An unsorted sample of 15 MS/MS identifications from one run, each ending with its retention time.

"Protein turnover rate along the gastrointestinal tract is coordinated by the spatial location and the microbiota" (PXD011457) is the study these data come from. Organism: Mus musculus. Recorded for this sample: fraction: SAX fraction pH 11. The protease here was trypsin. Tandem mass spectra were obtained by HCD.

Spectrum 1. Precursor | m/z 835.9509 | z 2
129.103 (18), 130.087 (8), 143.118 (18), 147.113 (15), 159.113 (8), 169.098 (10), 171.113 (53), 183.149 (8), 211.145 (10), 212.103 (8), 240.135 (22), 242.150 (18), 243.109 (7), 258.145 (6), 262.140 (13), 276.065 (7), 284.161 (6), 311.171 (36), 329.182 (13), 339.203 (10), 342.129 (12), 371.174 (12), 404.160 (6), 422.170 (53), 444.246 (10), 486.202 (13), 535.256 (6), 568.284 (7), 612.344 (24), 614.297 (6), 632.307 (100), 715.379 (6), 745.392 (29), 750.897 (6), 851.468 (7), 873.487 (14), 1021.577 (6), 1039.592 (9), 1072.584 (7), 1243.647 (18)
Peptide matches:
* VAASVGNAQKLPIC(+57.02)DK, firm
Peak assignments: 129.103 -> y1-H2O; 130.087 -> y1-NH3; 143.118 -> a2; 147.113 -> y1; 171.113 -> b2; 183.149 -> int(LP-CO); 211.145 -> int(LP); 240.135 -> int(ASV-H2O); 242.150 -> b3; 243.109 -> int(GNA); 258.145 -> int(ASV); 262.140 -> y2; 276.065 -> int(C(+57.02)D); 311.171 -> b4-H2O; 329.182 -> b4; 371.174 -> int(PIC(+57.02)); 404.160 -> y3-H2O; 422.170 -> y3; 486.202 -> int(PIC(+57.02)D); 535.256 -> y4; 614.297 -> y5-H2O; 632.307 -> y5; 715.379 -> y13^2+; 745.392 -> y6; 750.897 -> y14^2+; 873.487 -> y7; 1021.577 -> b11-H2O; 1039.592 -> b11; 1072.584 -> y9; 1243.647 -> y11
Eluted at 50.8 min

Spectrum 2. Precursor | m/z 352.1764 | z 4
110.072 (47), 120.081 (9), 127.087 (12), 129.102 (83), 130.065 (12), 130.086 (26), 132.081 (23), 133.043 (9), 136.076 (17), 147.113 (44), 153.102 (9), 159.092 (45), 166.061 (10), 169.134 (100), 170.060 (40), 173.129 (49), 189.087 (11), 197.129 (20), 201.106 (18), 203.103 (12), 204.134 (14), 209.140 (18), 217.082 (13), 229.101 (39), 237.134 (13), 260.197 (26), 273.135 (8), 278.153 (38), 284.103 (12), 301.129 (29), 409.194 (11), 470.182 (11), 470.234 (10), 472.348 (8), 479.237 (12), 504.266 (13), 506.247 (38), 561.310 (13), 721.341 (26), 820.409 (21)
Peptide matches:
* VWYHVC(+57.02)SNRGK, firm
Peak assignments: 110.072 -> Imm-H; 129.102 -> y1-H2O; 130.086 -> y1-NH3; 133.043 -> Imm-C(cam); 136.076 -> Imm-Y; 147.113 -> y1; 159.092 -> Imm-W; 204.134 -> y2; 470.234 -> y8-H2O^2+; 479.237 -> y8^2+; 561.310 -> y5; 721.341 -> y6; 820.409 -> y7
Eluted at 23.6 min

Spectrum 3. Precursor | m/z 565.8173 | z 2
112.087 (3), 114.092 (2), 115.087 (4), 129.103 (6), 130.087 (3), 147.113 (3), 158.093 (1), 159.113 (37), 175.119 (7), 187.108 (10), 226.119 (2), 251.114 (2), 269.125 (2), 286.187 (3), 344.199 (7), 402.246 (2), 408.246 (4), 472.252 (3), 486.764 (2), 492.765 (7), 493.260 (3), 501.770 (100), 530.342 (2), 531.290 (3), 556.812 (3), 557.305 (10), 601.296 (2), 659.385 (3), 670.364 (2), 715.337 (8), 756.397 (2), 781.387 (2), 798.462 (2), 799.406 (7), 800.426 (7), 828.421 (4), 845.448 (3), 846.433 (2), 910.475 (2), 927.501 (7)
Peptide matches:
* SVERENIRK, firm
Peak assignments: 112.087 -> Imm-R-NH3; 129.103 -> y1-H2O; 130.087 -> y1-NH3; 147.113 -> y1; 159.113 -> a2; 187.108 -> b2; 286.187 -> y2-NH3; 408.246 -> y6^2+; 472.252 -> b4; 492.765 -> b8^2+; 530.342 -> y4; 556.812 -> parent-H2O^2+; 557.305 -> parent-NH3^2+; 601.296 -> b5; 659.385 -> y5; 715.337 -> b6; 798.462 -> y6-NH3; 800.426 -> a7; 828.421 -> b7; 927.501 -> y7-NH3
Eluted at 5.7 min

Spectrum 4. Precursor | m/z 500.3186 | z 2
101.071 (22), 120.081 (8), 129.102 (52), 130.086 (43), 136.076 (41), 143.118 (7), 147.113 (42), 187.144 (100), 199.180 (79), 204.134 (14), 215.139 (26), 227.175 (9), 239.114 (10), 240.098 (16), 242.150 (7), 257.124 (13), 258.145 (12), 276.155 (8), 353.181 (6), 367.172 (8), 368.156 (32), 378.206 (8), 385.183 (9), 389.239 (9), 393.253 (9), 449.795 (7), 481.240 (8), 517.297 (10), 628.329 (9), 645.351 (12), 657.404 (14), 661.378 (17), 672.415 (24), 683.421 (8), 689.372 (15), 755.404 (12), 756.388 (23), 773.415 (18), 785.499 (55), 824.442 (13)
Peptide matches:
* TLLARQIGK, firm
Peak assignments: 101.071 -> Imm-Q; 129.102 -> y1-H2O; 130.086 -> y1-NH3; 147.113 -> y1; 187.144 -> a2; 204.134 -> y2; 215.139 -> b2; 393.253 -> y7^2+; 449.795 -> y8^2+; 672.415 -> y6; 683.421 -> b6; 785.499 -> y7
Probable co-eluting peptide: LIQQQLEK, 2+, precursor 500.30. Ions: 227.175 -> b2; 276.155 -> y2; 389.239 -> y3; 517.297 -> y4; 645.351 -> y5; 773.415 -> y6
Eluted at 27.7 min

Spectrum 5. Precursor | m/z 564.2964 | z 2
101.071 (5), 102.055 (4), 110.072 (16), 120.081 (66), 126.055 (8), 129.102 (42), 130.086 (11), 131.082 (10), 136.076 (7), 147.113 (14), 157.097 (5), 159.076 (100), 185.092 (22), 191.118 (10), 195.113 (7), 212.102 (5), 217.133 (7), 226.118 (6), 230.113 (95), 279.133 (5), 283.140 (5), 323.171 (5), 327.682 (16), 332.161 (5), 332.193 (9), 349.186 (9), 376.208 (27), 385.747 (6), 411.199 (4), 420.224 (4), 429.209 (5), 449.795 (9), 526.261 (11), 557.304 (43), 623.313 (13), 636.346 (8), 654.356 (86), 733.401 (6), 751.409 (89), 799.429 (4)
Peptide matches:
* TGAFPPPQGQK, firm
Peak assignments: 101.071 -> Imm-Q; 120.081 -> Imm-F; 129.102 -> y1-H2O; 130.086 -> y1-NH3; 131.082 -> a2; 147.113 -> y1; 159.076 -> b2; 195.113 -> int(PP); 212.102 -> b3-H2O; 226.118 -> int(PQ); 230.113 -> b3; 283.140 -> int(PQG); 323.171 -> int(PPQ); 327.682 -> y6^2+; 332.193 -> y3; 376.208 -> y7^2+; 411.199 -> int(PQGQ); 420.224 -> int(PPPQ); 557.304 -> y5; 654.356 -> y6; 751.409 -> y7
Eluted at 20.5 min

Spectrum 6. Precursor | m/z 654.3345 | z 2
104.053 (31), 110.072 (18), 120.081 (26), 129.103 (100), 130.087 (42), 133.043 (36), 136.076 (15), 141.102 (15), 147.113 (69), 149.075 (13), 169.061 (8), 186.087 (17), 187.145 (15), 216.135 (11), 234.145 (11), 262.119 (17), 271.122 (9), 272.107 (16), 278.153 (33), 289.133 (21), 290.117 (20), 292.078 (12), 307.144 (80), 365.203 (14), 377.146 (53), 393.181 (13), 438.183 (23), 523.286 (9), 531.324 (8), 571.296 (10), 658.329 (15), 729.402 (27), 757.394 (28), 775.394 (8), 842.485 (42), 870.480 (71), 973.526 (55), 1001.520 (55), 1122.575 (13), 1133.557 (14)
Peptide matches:
* GQTQRSVLMC(+57.02)K, firm
Peak assignments: 104.053 -> Imm-M; 129.103 -> y1-H2O; 130.087 -> y1-NH3; 133.043 -> Imm-C(cam); 147.113 -> y1; 169.061 -> b2-NH3; 186.087 -> b2; 289.133 -> y2-H2O; 290.117 -> y2-NH3; 292.078 -> int(MC(+57.02)); 307.144 -> y2; 438.183 -> y3; 571.296 -> b5; 658.329 -> b6; 729.402 -> a7; 757.394 -> b7; 842.485 -> a8; 870.480 -> b8; 973.526 -> a9; 1001.520 -> b9; 1122.575 -> y9
Eluted at 17.2 min

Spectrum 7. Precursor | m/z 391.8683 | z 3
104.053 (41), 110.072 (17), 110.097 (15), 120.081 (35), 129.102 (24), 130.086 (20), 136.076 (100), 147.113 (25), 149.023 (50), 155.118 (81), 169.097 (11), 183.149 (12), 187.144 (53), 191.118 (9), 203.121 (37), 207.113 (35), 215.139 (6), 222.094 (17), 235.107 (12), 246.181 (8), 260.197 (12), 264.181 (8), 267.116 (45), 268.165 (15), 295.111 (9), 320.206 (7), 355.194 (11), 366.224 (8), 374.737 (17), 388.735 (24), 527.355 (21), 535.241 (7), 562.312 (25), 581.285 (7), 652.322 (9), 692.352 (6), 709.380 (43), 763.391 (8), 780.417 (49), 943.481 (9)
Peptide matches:
* VMYAFC(+57.02)RVK, firm
Peak assignments: 104.053 -> Imm-M; 120.081 -> Imm-F; 129.102 -> y1-H2O; 130.086 -> y1-NH3; 136.076 -> Imm-Y; 147.113 -> y1; 203.121 -> a2; 207.113 -> int(YA-CO); 235.107 -> int(YA); 246.181 -> y2; 267.116 -> int(MY-CO); 295.111 -> int(MY); 355.194 -> y5^2+; 535.241 -> int(AFC(+57.02)R); 562.312 -> y4; 692.352 -> y5-NH3; 709.380 -> y5; 763.391 -> y6-NH3; 780.417 -> y6; 943.481 -> y7
Eluted at 46.5 min

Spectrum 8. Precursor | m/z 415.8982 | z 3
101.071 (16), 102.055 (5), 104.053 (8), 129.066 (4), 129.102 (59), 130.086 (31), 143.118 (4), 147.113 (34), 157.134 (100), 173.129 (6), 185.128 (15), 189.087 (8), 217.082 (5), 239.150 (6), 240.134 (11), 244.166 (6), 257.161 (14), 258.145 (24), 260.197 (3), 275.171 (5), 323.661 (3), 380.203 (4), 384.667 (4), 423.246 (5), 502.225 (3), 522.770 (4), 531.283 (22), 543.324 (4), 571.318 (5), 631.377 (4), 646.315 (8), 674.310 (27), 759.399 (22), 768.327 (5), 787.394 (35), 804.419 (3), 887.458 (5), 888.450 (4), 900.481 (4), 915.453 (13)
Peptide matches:
* ALSEERTAIQK, firm
Peak assignments: 101.071 -> Imm-Q; 102.055 -> Imm-E; 129.102 -> y1-H2O; 130.086 -> y1-NH3; 147.113 -> y1; 157.134 -> a2; 185.128 -> b2; 189.087 -> int(SE-CO); 217.082 -> int(SE); 244.166 -> a3; 257.161 -> y2-H2O; 258.145 -> y2-NH3; 275.171 -> y2; 423.246 -> y7^2+; 502.225 -> int(SEER); 522.770 -> y9-NH3^2+; 531.283 -> y9^2+; 759.399 -> a7; 787.394 -> b7
Eluted at 18.4 min

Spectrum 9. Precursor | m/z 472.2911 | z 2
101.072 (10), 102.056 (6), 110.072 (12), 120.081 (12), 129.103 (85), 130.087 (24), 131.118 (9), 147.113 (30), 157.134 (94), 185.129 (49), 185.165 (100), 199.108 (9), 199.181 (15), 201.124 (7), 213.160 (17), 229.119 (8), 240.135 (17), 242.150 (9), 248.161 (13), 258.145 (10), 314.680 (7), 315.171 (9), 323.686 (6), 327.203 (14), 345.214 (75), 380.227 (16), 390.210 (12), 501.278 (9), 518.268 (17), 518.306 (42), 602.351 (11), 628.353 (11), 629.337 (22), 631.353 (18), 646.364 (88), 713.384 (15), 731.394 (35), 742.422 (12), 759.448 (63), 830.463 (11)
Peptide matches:
* ALIQSRQK, good
Peak assignments: 101.072 -> Imm-Q; 129.103 -> y1-H2O; 130.087 -> y1-NH3; 147.113 -> y1; 157.134 -> a2; 185.129 -> b2; 242.150 -> int(IQ); 258.145 -> y2-NH3; 314.680 -> y5-H2O^2+; 315.171 -> y5-NH3^2+; 323.686 -> y5^2+; 380.227 -> y6^2+; 501.278 -> y4-NH3; 518.306 -> y4; 628.353 -> y5-H2O; 629.337 -> y5-NH3; 646.364 -> y5; 742.422 -> y6-NH3; 759.448 -> y6
Eluted at 7.7 min

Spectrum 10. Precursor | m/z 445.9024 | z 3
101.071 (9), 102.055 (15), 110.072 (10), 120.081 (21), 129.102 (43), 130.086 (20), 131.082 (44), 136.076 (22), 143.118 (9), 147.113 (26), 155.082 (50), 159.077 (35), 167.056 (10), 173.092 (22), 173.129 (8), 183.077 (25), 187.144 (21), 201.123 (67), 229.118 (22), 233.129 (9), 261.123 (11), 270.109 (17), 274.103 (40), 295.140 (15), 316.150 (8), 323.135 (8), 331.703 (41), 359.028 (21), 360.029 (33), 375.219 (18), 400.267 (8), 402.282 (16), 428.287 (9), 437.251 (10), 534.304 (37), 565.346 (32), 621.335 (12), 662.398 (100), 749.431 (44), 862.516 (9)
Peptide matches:
* EASADLSPYVRK, firm
Peak assignments: 102.055 -> a1; 129.102 -> y1-H2O; 130.086 -> y1-NH3; 131.082 -> int(AS-CO); 136.076 -> Imm-Y; 147.113 -> y1; 159.077 -> int(AS); 173.092 -> a2; 173.129 -> int(LS-CO); 183.077 -> b2-H2O; 201.123 -> int(LS); 229.118 -> int(DL); 233.129 -> int(PY-CO); 261.123 -> int(PY); 270.109 -> b3-H2O; 274.103 -> int(SAD); 316.150 -> int(DLS); 331.703 -> y5^2+; 375.219 -> y6^2+; 402.282 -> y3; 565.346 -> y4; 662.398 -> y5; 749.431 -> y6; 862.516 -> y7
Eluted at 39.4 min

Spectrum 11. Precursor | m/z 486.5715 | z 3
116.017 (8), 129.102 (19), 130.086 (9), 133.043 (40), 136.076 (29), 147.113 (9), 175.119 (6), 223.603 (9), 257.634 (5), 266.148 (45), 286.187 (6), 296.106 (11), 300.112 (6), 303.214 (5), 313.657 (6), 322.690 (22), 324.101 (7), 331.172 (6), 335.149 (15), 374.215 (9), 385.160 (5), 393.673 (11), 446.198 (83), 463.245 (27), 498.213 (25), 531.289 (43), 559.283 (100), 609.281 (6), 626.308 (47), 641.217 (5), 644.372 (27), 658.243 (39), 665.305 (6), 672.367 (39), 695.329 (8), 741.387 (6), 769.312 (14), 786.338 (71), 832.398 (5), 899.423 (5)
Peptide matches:
* SSRDLIC(+57.02)YC(+57.02)RK, firm
Peak assignments: 129.102 -> y1-H2O; 130.086 -> y1-NH3; 133.043 -> Imm-C(cam); 136.076 -> Imm-Y; 147.113 -> y1; 223.603 -> b4^2+; 286.187 -> y2-NH3; 296.106 -> int(C(+57.02)Y-CO); 303.214 -> y2; 313.657 -> y4^2+; 324.101 -> int(C(+57.02)Y); 331.172 -> b3; 385.160 -> y5-NH3^2+; 393.673 -> y5^2+; 446.198 -> b4; 463.245 -> y3; 531.289 -> a5; 559.283 -> b5; 609.281 -> y4-NH3; 626.308 -> y4; 644.372 -> a6; 672.367 -> b6; 769.312 -> y5-NH3; 786.338 -> y5; 832.398 -> b7; 899.423 -> y6
Eluted at 25.0 min

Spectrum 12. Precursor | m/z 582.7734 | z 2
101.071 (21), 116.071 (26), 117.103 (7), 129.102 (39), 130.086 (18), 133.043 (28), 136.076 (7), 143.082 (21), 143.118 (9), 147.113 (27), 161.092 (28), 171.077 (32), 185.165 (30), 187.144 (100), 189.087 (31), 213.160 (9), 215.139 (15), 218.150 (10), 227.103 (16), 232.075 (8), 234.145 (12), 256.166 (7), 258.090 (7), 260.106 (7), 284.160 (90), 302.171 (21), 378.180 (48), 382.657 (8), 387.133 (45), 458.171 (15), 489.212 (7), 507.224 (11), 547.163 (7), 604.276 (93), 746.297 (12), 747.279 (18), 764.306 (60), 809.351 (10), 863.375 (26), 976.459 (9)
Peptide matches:
* STLVC(+57.02)PEC(+57.02)AK, firm
Peak assignments: 129.102 -> y1-H2O; 130.086 -> y1-NH3; 133.043 -> Imm-C(cam); 147.113 -> y1; 161.092 -> a2; 171.077 -> b2-H2O; 185.165 -> int(LV-CO); 187.144 -> int(TL-CO); 189.087 -> b2; 213.160 -> int(LV); 215.139 -> int(TL); 218.150 -> y2; 227.103 -> int(PE); 232.075 -> int(C(+57.02)A); 258.090 -> int(C(+57.02)P); 260.106 -> int(VC(+57.02)); 284.160 -> b3-H2O; 302.171 -> b3; 378.180 -> y3; 382.657 -> y6^2+; 387.133 -> int(C(+57.02)PE); 458.171 -> int(PEC(+57.02)A); 489.212 -> y4-H2O; 507.224 -> y4; 547.163 -> int(C(+57.02)PEC(+57.02)); 604.276 -> y5; 746.297 -> y6-H2O; 747.279 -> y6-NH3; 764.306 -> y6; 863.375 -> y7; 976.459 -> y8
Eluted at 28.6 min

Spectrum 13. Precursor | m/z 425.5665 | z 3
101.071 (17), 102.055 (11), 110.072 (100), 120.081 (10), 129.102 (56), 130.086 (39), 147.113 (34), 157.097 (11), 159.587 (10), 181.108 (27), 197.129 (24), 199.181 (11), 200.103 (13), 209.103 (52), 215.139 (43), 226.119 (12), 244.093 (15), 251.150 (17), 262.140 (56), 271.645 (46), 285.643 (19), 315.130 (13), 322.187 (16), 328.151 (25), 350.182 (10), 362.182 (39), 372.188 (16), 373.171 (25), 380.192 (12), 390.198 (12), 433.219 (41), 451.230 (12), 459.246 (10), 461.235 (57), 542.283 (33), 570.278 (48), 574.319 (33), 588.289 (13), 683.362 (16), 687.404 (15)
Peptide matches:
* ELHAHLLAQDK, firm
Peak assignments: 101.071 -> Imm-Q; 102.055 -> a1; 110.072 -> Imm-H; 129.102 -> y1-H2O; 130.086 -> y1-NH3; 147.113 -> y1; 181.108 -> int(HA-CO); 200.103 -> int(AQ); 209.103 -> int(HA); 215.139 -> a2; 226.119 -> b4^2+; 244.093 -> int(QD); 251.150 -> int(LH); 262.140 -> y2; 285.643 -> b5-H2O^2+; 315.130 -> int(AQD); 322.187 -> int(LHA); 362.182 -> b3-H2O; 372.188 -> y3-H2O; 373.171 -> y3-NH3; 380.192 -> b3; 390.198 -> y3; 433.219 -> b4-H2O; 451.230 -> b4; 459.246 -> int(LHAH); 461.235 -> y4; 570.278 -> b5-H2O; 574.319 -> y5; 588.289 -> b5; 683.362 -> b6-H2O; 687.404 -> y6
Eluted at 21.6 min

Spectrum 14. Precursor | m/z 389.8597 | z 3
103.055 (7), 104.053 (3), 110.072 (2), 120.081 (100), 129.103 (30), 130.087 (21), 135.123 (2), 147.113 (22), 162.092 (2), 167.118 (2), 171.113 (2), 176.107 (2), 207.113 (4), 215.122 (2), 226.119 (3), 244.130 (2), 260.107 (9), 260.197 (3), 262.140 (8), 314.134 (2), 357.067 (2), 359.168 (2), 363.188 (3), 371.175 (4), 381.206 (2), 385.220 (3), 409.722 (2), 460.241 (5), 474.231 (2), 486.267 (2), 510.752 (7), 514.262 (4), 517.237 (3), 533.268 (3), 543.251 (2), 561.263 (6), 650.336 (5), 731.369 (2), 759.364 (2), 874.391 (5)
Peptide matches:
* FSDRTTPTDK, firm
Peak assignments: 120.081 -> Imm-F; 129.103 -> y1-H2O; 130.087 -> y1-NH3; 147.113 -> y1; 207.113 -> a2; 244.130 -> y2-H2O; 262.140 -> y2; 314.134 -> int(PTD); 359.168 -> int(SDR); 363.188 -> y3; 409.722 -> y7^2+; 460.241 -> y4; 474.231 -> int(DRTT); 510.752 -> y9^2+
Eluted at 10.2 min

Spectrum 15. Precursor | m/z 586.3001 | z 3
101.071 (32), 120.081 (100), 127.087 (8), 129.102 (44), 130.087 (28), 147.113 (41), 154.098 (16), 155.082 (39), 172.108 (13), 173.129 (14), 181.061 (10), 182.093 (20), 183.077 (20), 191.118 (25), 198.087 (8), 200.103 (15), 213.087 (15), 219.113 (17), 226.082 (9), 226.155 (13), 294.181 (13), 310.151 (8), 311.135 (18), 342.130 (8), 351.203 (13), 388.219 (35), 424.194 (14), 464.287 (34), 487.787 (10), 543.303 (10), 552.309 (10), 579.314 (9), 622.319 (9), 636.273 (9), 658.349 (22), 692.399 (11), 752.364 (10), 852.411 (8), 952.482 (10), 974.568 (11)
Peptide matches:
* QAQNPDEGPKLDLGFK, firm
Peak assignments: 101.071 -> a1; 120.081 -> Imm-F; 127.087 -> int(GP-CO); 129.102 -> y1-H2O; 130.087 -> y1-NH3; 147.113 -> y1; 155.082 -> int(GP); 172.108 -> a2; 182.093 -> b2-H2O; 183.077 -> b2-NH3; 200.103 -> b2; 213.087 -> int(PD); 226.155 -> int(PK); 294.181 -> y2; 310.151 -> b3-H2O; 311.135 -> b3-NH3; 342.130 -> int(PDE); 351.203 -> y3; 424.194 -> b4-H2O; 464.287 -> y4; 487.787 -> y9^2+; 543.303 -> y10-H2O^2+; 552.309 -> y10^2+; 579.314 -> y5; 636.273 -> b6-H2O; 658.349 -> y12^2+; 692.399 -> y6; 974.568 -> y9
Eluted at 74.6 min